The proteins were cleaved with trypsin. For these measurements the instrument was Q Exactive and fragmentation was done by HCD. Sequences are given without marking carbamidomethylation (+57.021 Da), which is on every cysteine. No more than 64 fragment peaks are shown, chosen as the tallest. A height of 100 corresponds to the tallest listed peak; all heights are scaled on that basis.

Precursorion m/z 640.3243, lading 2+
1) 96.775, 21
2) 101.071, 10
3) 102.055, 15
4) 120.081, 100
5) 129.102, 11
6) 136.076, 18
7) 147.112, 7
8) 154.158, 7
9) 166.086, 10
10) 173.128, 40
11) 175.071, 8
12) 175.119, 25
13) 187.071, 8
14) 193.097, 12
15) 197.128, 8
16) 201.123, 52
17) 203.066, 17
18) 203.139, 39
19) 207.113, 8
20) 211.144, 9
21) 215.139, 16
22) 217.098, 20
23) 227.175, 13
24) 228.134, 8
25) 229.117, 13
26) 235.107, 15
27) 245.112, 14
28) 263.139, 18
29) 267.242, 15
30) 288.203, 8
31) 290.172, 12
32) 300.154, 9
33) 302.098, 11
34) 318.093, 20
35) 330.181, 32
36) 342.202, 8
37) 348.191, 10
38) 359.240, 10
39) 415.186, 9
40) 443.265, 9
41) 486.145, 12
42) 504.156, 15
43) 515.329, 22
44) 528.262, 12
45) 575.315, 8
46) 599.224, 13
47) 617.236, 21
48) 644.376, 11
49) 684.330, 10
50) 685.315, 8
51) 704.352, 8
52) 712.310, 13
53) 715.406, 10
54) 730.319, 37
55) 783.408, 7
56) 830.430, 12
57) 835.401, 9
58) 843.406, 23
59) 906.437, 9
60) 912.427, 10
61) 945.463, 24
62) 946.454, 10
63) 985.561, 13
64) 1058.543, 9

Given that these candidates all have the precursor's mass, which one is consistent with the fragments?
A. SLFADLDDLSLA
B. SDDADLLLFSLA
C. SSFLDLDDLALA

Candidate B. In terms of matched b and y ions, the counts are 4 for A, 8 for B and 2 for C.

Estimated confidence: firm
Peak annotations: 120.08 immonium F, 203.14 y2, 730.32 b7, 330.18 int LFS-H2O, 843.41 b8, 617.24 b6, 318.09 b3, 203.07 b2, 504.16 b5, 712.31 b7-H2O, 599.22 b6-H2O, 290.17 y3, 486.15 b5-H2O, 302.10 int DDA, 348.19 int LFS, 300.15 int ADL, 175.07 a2, 342.20 int DLL